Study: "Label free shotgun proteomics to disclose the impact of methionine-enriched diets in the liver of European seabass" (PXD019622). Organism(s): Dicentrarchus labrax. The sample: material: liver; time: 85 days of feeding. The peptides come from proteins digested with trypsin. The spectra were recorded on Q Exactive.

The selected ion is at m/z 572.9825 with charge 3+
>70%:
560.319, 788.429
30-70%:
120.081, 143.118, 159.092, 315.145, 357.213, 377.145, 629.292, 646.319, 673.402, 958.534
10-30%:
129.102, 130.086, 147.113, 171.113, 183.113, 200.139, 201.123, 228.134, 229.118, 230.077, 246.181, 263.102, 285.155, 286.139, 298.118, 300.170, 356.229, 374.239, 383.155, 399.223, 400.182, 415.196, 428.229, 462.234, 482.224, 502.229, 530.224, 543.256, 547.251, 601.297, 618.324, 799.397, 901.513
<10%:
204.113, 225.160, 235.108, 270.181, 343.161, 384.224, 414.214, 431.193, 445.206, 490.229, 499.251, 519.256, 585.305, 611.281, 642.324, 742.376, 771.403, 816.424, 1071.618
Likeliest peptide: FDNIGVLGLDLWQVK (prob. 0.99)
Modifications: none
Molecular formula: C81H125N19O22
Calculated mass: 1715.9247 Da
Mass error: +0.6 ppm
Cleavages seen: 13 of 14
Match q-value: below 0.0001
Neutral mass: 1715.926 Da
Interpreted peaks:
147.11: y1
246.18: y2
374.24: y3
560.32: y4
673.40: y5
788.43: y6
901.51: y7
958.53: y8
1071.62: y9
263.10: b2
377.15: b3
490.23: b4
547.25: b5
646.32: b6
816.42: b8
129.10: y1-H2O
130.09: y1-NH3
356.23: y3-H2O
357.21: y3-NH3
771.40: y6-NH3
530.22: b5-NH3
629.29: b6-NH3
742.38: b7-NH3
799.40: b8-NH3
235.11: a2
462.23: a4
519.26: a5
618.32: a6
143.12: IG-CO internal
171.11: IG internal
200.14: NI-CO internal
201.12: LD-CO internal
228.13: NI internal
229.12: LD internal
230.08: DN internal
270.18: IGV internal
285.16: NIG internal
286.14: GLD internal
300.17: LW internal
315.15: WQ internal
343.16: DNI internal
384.22: NIGV internal
399.22: LGLD internal
400.18: DNIG internal
414.21: WQV internal
415.20: DLW internal
428.23: LWQ internal
543.26: DLWQ internal
120.08: immonium F
159.09: immonium W